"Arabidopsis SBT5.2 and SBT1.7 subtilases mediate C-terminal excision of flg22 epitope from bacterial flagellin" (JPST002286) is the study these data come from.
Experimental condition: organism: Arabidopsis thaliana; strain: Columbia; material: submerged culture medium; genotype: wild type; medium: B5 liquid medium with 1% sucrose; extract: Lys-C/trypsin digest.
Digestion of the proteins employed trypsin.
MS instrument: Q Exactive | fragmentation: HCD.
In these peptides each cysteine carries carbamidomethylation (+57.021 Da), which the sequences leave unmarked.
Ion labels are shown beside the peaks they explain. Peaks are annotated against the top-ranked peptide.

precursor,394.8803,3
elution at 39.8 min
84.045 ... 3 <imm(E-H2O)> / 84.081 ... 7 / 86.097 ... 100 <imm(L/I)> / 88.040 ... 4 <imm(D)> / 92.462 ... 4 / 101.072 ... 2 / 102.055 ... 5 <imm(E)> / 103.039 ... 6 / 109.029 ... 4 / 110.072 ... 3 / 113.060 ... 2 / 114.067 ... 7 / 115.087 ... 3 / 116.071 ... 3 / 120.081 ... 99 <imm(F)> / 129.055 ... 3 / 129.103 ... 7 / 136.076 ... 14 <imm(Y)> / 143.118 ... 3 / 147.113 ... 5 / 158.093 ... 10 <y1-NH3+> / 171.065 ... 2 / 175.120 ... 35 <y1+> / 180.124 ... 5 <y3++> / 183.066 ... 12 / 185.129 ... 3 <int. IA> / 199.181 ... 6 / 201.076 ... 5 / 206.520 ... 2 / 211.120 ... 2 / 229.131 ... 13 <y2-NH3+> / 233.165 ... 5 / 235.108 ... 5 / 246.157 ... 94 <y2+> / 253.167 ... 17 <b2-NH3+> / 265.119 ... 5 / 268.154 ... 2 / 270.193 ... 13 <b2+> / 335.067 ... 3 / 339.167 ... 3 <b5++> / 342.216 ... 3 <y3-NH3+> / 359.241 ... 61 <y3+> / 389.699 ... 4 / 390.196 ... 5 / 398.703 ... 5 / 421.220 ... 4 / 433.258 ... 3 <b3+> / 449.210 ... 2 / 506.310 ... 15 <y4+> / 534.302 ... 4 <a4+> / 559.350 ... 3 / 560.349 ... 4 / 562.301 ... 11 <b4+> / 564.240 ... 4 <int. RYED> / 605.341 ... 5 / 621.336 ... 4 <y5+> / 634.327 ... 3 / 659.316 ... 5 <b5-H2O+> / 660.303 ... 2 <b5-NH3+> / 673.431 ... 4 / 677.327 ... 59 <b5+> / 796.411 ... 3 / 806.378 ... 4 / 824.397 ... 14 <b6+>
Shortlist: {"IRYEDFIAR": "near certain, 99%"}
Calculated mass: 1181.6193 Da; Cleavages seen: 7 of 8; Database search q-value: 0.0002; Residues the ladder does not order: I1-R2